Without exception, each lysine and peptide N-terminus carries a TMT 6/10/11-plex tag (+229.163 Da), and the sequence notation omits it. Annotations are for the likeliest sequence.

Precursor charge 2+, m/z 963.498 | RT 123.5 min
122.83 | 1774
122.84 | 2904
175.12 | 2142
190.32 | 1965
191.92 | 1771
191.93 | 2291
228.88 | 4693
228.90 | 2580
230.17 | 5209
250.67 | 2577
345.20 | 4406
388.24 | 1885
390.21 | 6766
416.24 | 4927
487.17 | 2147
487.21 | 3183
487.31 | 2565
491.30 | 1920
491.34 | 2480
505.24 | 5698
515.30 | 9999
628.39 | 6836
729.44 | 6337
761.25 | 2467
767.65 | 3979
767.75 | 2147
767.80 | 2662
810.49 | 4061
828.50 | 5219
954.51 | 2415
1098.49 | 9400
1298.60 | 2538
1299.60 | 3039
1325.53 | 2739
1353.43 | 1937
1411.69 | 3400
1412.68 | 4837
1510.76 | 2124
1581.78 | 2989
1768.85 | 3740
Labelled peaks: 515.30 b3, 1098.49 y9, 628.39 b4, 390.21 y3, 729.44 b5, 505.24 y4, 828.50 b6, 230.17 whole tag, 416.24 b2, 1412.68 y12 isotope, 345.20 b1, 810.49 b6-18, 1411.69 y12, 1299.60 y11 isotope, 1581.78 y14, 487.31 a3, 1298.60 y11, 175.12 y1, 1510.76 y13, 388.24 a2
Peptide call: DAVITVPAYFN(deam)DSQR (98%)
PTMs: deamidation on N11; Calculated mass: 1924.9733 Da; Share of listed intensity explained: 64%; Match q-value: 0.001; Observed mass: 1924.981 Da; Stretches of unproven order: P7-N11, S13-Q14

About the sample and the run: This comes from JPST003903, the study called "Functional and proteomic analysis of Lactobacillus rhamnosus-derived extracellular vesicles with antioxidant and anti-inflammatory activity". The sample was taken from Lacticaseibacillus rhamnosus. Sample details: strain: BS-Pro-8 (KCTC 15876BP); material: bacterial vesicles (extracellular vesicles and cell-derived vesicles, pooled); method: TMT 6-plex, nano-LC C18, Orbitrap Exploris 480; tmt channels: extracellular vesicles and cell-derived vesicles. The digestion used trypsin. Dissociation method: HCD.